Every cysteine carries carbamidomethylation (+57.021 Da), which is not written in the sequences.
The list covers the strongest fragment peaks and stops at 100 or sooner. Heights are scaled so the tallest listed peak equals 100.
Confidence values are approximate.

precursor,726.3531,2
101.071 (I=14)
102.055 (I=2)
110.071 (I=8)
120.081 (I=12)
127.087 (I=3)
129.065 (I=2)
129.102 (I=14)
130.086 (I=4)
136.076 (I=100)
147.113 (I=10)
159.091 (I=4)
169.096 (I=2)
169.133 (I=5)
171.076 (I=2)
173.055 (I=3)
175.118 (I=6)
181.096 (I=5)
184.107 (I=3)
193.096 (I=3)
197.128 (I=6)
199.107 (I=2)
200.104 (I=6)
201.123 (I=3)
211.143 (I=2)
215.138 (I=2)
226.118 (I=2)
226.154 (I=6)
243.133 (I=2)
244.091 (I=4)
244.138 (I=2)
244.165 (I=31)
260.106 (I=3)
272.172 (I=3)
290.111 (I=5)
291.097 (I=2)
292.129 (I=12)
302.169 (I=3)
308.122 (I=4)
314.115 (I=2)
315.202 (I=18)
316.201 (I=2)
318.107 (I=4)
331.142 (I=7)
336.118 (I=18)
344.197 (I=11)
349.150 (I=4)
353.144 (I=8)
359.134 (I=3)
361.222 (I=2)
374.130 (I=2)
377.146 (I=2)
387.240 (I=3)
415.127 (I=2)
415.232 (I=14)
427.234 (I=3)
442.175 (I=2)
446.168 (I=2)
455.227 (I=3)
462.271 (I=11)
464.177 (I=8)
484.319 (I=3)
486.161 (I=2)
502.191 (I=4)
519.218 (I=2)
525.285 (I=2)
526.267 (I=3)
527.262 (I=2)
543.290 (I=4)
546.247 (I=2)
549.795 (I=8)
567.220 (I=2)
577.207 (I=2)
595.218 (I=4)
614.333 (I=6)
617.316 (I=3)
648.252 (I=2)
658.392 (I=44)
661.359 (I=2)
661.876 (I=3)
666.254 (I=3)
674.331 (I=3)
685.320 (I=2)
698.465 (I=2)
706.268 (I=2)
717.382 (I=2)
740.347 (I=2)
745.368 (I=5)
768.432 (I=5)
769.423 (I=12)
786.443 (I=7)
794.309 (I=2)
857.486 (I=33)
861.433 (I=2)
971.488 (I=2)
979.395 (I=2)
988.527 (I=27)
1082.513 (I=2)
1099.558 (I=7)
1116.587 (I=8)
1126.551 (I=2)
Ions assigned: immonium Q = 101.071; immonium F = 120.081; y1-H2O = 129.102; y1-NH3 = 130.086; immonium Y = 136.076; y1 = 147.113; int(AP) = 169.096; int(PV-CO) = 169.133; b2 = 173.055; int(PV) = 197.128; int(AQ) = 200.104; int(QP) = 226.118; y2-H2O = 226.154; y2 = 244.165; int(QM) = 260.106; int(YQ) = 292.129; a3 = 308.122; y3 = 315.202; b3-H2O = 318.107; int(QMA) = 331.142; b3 = 336.118; int(PVF) = 344.197; int(GYQ) = 349.150; int(PVFA) = 415.232; b4-H2O = 446.168; y4 = 462.271; b4 = 464.177; a5 = 567.220; b5-H2O = 577.207; b5 = 595.218; y6 = 658.392; b6 = 666.254; y7-NH3 = 769.423; y7 = 786.443; b7 = 794.309; y8 = 857.486; y9 = 988.527; y10-NH3 = 1099.558; y10 = 1116.587
Call: DGYQMAQPVFAPK
How sure: high
Modified residues: none
Calculated mass: 1450.6915 Da
Share of listed intensity explained: 72%
Bonds covered: 10 of 12
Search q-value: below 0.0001
Protein match: Macrophage colony-stimulating factor 1 receptor (Csf1r, P09581)
Measured neutral mass: 1450.692 Da
Stretches of unproven order: D1-G2, P8-V9

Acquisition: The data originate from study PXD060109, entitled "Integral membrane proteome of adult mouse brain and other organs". Sample species: Mus musculus. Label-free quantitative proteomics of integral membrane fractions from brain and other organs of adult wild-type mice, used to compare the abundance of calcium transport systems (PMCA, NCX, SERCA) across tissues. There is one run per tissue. Proteins were subjected to digestion with trypsin.